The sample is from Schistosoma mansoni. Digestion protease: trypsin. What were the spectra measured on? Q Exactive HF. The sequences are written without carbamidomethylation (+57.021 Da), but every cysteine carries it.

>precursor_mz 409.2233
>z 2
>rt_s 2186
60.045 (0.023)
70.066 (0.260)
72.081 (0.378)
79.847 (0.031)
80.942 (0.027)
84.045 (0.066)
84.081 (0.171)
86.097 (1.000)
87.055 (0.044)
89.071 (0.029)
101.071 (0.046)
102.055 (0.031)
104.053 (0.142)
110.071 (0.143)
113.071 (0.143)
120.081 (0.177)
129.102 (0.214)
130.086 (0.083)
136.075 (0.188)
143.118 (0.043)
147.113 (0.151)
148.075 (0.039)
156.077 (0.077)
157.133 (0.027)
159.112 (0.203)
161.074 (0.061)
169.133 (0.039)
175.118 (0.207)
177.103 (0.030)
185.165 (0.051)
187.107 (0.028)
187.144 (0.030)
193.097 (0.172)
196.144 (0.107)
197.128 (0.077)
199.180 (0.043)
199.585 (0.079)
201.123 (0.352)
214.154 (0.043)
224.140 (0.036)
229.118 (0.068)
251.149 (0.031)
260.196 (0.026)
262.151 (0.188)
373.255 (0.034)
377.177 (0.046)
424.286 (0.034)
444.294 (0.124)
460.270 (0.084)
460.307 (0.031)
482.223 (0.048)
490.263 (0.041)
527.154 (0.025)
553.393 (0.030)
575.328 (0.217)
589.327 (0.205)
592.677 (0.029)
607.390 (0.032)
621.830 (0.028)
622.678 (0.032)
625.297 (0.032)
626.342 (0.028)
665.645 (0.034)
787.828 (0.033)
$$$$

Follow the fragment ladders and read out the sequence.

The 2+ precursor at m/z 409.2233 corresponds to a neutral mass of 816.432 Da.

y ions read from the C-terminal end; the starting point is water plus a proton (19.018):
y1 175.118: +156.100 = R
y2 262.151: +87.033 = S
y3 377.177: +115.026 = D
y4 490.263: +113.086 = L/I
y5 589.327: +99.064 = V
Difference between MH+ and the last y ion: 228.11 = a gap that could be D + L/I, or E + V, or M + P

Reading, N- to C-terminus: [228.11 Da]VLDSR (unresolved stretches are given as masses). L is written for L/I.

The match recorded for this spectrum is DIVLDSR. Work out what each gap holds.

Gap 228.11 -> DI (228.111)
Its calculated mass is 816.434 Da, and the precursor gives 816.432.

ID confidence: secure, 98%
Peaks accounted for: immonium L/I = 86.097; immonium V = 72.081; a2 = 201.123; y1 = 175.118; y5 = 589.327; y2 = 262.151; b2 = 229.118; y3 = 377.177; y4 = 490.263; immonium S = 60.045